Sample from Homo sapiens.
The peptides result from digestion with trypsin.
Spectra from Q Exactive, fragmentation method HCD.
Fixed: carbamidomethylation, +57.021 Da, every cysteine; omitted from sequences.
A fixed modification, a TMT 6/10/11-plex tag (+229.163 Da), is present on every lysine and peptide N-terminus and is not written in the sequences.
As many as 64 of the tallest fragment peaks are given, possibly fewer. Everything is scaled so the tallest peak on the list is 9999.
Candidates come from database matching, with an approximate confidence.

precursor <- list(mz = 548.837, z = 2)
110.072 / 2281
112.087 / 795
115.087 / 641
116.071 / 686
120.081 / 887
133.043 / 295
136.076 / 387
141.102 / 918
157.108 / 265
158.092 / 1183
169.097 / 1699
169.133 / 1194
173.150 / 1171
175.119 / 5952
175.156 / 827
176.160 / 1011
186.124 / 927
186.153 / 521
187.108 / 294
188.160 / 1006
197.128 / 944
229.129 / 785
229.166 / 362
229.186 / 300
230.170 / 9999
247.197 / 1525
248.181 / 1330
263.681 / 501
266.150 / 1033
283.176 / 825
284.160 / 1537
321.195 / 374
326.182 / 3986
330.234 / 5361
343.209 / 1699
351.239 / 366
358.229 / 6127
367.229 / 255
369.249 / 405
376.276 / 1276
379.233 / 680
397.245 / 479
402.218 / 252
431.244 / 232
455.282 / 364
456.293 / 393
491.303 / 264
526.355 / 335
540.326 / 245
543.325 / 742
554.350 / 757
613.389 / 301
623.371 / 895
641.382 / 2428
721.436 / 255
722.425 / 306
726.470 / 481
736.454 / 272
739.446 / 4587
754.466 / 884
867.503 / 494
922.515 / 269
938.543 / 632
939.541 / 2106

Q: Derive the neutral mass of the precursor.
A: With 1.00728 as the proton mass, (m/z − 1.00728) × 2 = 1095.659 Da.

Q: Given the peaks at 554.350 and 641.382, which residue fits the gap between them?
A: They sit 87.032 apart, and that matches serine (S) (residue mass 87.032).

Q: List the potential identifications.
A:
1. QPVSLPAR (99%)

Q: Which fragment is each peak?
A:
m/z 230.17: cleaved tag
m/z 358.23: b1
m/z 175.12: y1
m/z 330.23: a1
m/z 739.45: y7
m/z 326.18: y3-NH3
m/z 641.38: b4
m/z 169.10: int PA
m/z 343.21: y3
m/z 284.16: int PVS
m/z 169.13: int PV-CO
m/z 158.09: y1-NH3
m/z 266.15: int PVS-H2O
m/z 197.13: int PV
m/z 141.10: int PA-CO
m/z 623.37: b4-H2O
m/z 754.47: b5
m/z 112.09: immonium R-NH3
m/z 229.13: y2-NH3
m/z 554.35: b3
m/z 543.33: y5
m/z 726.47: a5
m/z 397.25: int PVSL
m/z 456.29: y4
m/z 455.28: b2
m/z 526.36: a3
m/z 722.43: y7-NH3
m/z 613.39: a4
m/z 187.11: int VS
m/z 736.45: b5-H2O
m/z 157.11: y1-H2O
m/z 721.44: y7-H2O
m/z 540.33: precursor-NH3^2+

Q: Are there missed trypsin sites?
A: The peptide contains none.

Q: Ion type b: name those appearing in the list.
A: b1, b2, b3, b4 and b5.